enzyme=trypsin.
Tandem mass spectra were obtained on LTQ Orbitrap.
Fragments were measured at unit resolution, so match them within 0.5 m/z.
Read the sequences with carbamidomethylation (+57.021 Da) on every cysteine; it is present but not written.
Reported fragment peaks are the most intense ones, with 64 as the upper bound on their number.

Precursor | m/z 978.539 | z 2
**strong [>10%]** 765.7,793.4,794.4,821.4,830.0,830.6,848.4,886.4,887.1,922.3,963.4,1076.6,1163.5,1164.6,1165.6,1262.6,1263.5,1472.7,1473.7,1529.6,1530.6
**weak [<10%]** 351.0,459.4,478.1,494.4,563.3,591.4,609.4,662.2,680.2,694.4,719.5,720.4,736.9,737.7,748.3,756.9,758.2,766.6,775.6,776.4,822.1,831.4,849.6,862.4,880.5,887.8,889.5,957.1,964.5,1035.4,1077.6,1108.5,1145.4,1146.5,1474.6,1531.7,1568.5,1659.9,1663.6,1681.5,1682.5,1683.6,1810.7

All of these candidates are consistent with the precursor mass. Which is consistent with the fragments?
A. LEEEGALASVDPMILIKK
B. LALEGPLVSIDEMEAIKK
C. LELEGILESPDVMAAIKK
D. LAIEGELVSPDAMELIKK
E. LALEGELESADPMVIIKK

B, namely LALEGPLVSIDEMEAIKK. b and y ions with a match: 5 for A, 20 for B, 4 for C, 9 for D and 9 for E.

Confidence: secure, 99%
Annotation: 1163.5 y10; 1164.6 y10 isotope; 765.7 y14++; 1472.7 y13; 1530.6 y14 isotope; 886.4 y16++; 1529.6 y14; 1473.7 y13 isotope; 793.4 b8; 848.4 y7; 963.4 y8; 1262.6 y11; 821.4 y15-H2O++ or y15-NH3++; 1076.6 y9; 1263.5 y11 isotope; 794.4 b8 isotope; 922.3 y17++; 830.0 y15++; 964.5 y8 isotope; 1108.5 b11; 1145.4 y10-H2O; 736.9 y13++; 1077.6 y9 isotope; 719.5 y6; 459.4 y4; 880.5 b9; 862.4 b9-H2O; 694.4 b7; 563.3 b6-H2O